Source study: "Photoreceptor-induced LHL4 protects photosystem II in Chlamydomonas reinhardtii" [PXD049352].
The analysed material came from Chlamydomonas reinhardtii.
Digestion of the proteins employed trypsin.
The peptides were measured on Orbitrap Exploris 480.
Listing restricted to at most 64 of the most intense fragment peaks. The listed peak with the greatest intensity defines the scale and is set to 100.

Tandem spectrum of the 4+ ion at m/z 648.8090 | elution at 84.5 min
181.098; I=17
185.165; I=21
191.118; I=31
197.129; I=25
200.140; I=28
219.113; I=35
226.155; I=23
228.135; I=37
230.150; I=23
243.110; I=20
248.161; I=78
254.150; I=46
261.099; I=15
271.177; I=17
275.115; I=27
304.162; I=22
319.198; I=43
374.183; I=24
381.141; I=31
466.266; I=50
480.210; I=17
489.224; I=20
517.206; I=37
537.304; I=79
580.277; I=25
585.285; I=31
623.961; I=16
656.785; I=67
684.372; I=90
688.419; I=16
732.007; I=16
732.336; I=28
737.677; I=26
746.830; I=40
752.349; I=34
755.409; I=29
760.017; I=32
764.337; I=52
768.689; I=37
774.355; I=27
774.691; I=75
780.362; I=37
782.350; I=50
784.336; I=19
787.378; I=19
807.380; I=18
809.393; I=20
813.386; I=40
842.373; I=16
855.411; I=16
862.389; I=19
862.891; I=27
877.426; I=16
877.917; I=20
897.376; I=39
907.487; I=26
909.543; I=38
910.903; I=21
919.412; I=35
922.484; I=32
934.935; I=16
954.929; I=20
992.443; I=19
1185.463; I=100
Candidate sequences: no reliable match
Precursor neutral mass: 2591.207 Da